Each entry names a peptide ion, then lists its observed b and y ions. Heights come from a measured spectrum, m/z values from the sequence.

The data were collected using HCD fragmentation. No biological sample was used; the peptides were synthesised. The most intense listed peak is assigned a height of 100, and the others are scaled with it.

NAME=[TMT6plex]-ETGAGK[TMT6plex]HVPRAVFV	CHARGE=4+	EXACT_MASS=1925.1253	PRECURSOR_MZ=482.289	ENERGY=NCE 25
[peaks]
118.086 : 11 = y1
265.155 : 7 = y2
344.711 : 2 = y6²⁺
380.557 : 100 = b7³⁺
394.245 : 2 = y7²⁺
413.580 : 72 = b8³⁺
427.938 : 1 = y9³⁺
462.774 : 4 = y8²⁺
470.624 : 2 = y11³⁺
497.965 : 2 = b10³⁺
501.803 : 23 = b6²⁺
517.282 : 3 = b3
521.644 : 2 = b11³⁺
523.314 : 2 = y13³⁺
554.667 : 35 = b12³⁺
570.332 : 39 = b7²⁺
603.689 : 69 = b13³⁺
619.867 : 4 = b8²⁺
669.914 : 2 = y10²⁺
688.414 : 80 = y6
787.482 : 5 = y7

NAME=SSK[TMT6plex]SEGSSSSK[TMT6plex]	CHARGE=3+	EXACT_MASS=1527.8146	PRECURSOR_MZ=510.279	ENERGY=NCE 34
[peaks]
175.071 : 18 = b2
310.184 : 15 = b4²⁺
376.276 : 41 = y1
403.216 : 7 = b6²⁺
463.308 : 78 = y2
532.329 : 33 = b3
550.340 : 100 = y3
619.361 : 20 = b4
637.372 : 74 = y4
677.883 : 13 = y9²⁺
724.404 : 24 = y5
748.404 : 23 = b5
781.425 : 54 = y6
805.425 : 16 = b6
892.457 : 11 = b7

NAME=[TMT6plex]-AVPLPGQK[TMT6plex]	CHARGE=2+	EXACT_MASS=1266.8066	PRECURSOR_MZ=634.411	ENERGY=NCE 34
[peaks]
301.207 : 54 = b1
329.708 : 11 = y4²⁺
376.276 : 11 = y1
386.250 : 1 = y5²⁺
400.276 : 100 = b2
434.776 : 3 = y6²⁺
484.311 : 5 = y7²⁺
497.328 : 4 = b3
504.334 : 3 = y2
561.356 : 4 = y3
610.413 : 23 = b4
658.409 : 82 = y4
764.487 : 1 = b6
771.493 : 6 = y5
868.545 : 75 = y6
892.545 : 2 = b7
967.614 : 7 = y7

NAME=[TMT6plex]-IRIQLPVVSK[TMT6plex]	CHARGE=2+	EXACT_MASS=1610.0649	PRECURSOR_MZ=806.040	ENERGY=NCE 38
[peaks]
343.254 : 25 = b1
376.276 : 76 = y1
463.308 : 86 = y2
475.821 : 14 = b6²⁺
499.355 : 37 = b2
525.355 : 11 = b7²⁺
562.376 : 39 = y3
574.889 : 7 = b8²⁺
612.439 : 10 = b3
618.406 : 4 = b9²⁺
634.916 : 14 = y9²⁺
661.445 : 7 = y4
740.498 : 18 = b4
758.497 : 100 = y5
853.582 : 19 = b5
871.581 : 21 = y6
999.640 : 11 = y7
1049.703 : 12 = b7
1112.724 : 18 = y8
1148.772 : 15 = b8
1235.804 : 12 = b9

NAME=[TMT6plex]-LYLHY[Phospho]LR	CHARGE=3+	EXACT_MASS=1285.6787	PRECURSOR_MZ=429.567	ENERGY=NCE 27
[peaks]
175.119 : 10 = y1
288.203 : 24 = y2
334.649 : 92 = y4²⁺
343.254 : 27 = b1
378.734 : 29 = b4²⁺
391.191 : 11 = y5²⁺
472.723 : 4 = y6²⁺
500.249 : 22 = b5²⁺
506.318 : 87 = b2
531.233 : 100 = y3
556.791 : 5 = b6²⁺
619.402 : 80 = b3
668.292 : 53 = y4
756.461 : 2 = b4
781.376 : 4 = y5
944.439 : 1 = y6

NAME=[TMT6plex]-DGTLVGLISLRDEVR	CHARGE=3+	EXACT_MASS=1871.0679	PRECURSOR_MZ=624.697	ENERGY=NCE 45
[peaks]
175.119 : 94 = y1
274.187 : 100 = y2
337.683 : 1 = y5²⁺
345.197 : 21 = b1
394.225 : 2 = y6²⁺
402.219 : 13 = b2
403.230 : 35 = y3
437.741 : 2 = y7²⁺
494.283 : 2 = y8²⁺
503.266 : 68 = b3
518.257 : 12 = y4
579.336 : 2 = y10²⁺
616.350 : 63 = b4
628.870 : 2 = y11²⁺
677.916 : 2 = b11²⁺
685.412 : 1 = y12²⁺
715.419 : 17 = b5
735.430 : 7 = b12²⁺
735.936 : 6 = y13²⁺
764.446 : 8 = y14²⁺
772.440 : 48 = b6
799.951 : 4 = b13²⁺
849.485 : 1 = b14²⁺
874.474 : 1 = y7
885.524 : 10 = b7
998.608 : 1 = b8
1100.642 : 2 = y9
1157.664 : 2 = y10

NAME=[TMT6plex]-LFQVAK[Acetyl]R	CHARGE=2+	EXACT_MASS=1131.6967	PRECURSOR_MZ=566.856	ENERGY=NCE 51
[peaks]
175.119 : 100 = y1
343.254 : 95 = b1
345.224 : 10 = y2
416.262 : 10 = y3
490.323 : 73 = b2
515.330 : 9 = y4
618.381 : 75 = b3
643.389 : 4 = y5
717.450 : 10 = b4
788.487 : 2 = b5
790.457 : 8 = y6